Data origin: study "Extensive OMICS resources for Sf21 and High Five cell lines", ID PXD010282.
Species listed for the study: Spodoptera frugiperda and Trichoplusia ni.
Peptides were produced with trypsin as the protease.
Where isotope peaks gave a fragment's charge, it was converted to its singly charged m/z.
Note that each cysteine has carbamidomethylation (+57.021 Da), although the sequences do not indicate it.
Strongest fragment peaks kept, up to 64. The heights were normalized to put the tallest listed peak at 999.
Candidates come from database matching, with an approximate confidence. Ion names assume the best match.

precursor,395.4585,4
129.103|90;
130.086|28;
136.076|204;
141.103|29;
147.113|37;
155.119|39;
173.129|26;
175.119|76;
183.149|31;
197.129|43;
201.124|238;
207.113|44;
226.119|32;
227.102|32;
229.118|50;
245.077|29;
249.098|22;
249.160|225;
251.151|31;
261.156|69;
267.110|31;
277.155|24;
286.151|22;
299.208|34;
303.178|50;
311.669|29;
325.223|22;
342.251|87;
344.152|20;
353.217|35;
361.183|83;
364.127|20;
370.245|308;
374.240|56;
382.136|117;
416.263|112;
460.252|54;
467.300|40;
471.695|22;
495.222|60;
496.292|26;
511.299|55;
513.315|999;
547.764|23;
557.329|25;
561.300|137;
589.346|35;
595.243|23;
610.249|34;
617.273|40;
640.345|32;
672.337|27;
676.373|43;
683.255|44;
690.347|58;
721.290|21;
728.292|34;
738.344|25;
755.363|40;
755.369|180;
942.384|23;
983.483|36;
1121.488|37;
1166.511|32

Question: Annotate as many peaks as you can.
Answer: 129.103 y1-H2O, 130.086 y1-NH3, 141.103 b3-H2O++, 147.113 y1, 226.119 internal GAP, 261.156 y2, 299.208 b3, 311.669 y5-H2O++, 342.251 a4, 353.217 b4-NH3, 364.127 internal DEH-H2O, 370.245 b4, 374.240 y3, 382.136 internal DEH, 467.300 b5, 495.222 internal IDEH, 511.299 y4, 547.764 y9-H2O++, 640.345 y5, 738.344 y6-NH3, 755.369 y6, 983.483 y8

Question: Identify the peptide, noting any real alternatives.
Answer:
#1 KLGAPEDIDEHLNK - 99%

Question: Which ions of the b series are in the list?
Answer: b3, b4 and b5.

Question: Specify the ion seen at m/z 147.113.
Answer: Peak m/z 147.113 -> y1: the last residue (K), charge 1+.

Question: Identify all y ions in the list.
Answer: y1, y2, y3, y4, y5, y6 and y8.

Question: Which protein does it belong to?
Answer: Atlastin-like isoform X1 (LOC113501762, A0A7E5WDP5, Trichoplusia ni), residues 390 to 403.